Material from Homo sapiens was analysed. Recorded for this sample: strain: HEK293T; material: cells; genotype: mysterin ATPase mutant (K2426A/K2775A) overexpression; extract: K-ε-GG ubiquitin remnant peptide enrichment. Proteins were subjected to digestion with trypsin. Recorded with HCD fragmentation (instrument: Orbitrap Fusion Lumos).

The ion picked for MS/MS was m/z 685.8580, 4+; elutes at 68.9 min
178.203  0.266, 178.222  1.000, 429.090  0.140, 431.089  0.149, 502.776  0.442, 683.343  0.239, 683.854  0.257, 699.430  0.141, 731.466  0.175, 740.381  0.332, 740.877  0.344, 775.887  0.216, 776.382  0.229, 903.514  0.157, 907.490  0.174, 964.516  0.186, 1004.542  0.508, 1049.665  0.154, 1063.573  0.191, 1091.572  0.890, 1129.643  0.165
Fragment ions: y9 at 1091.572, y8 at 1004.542, y8++ at 502.776, b13++ iso1 at 740.877, b13++ at 740.381, b12++ at 683.343, b14++ iso1 at 776.382, b14++ at 775.887, b9 at 1063.573, b8 at 964.516, y7 at 907.490
Call: IDSK[+114.0429]LGHVVMGNNAVSPYQQVIEK
Confidence: 0.90
Chemical formula: C119H194N34O38S
Monoisotopic mass: 2739.4014 Da
Mass error: +0.5 ppm
Intensity explained: 59%
Bonds covered: 8 of 23
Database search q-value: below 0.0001
Protein match: Eukaryotic translation initiation factor 3 subunit E (EIF3E, P60228)
Protein positions: 384-407
Taxon: Homo sapiens
Stretches of unproven order: I1-V8, M10-N12, Y18-K24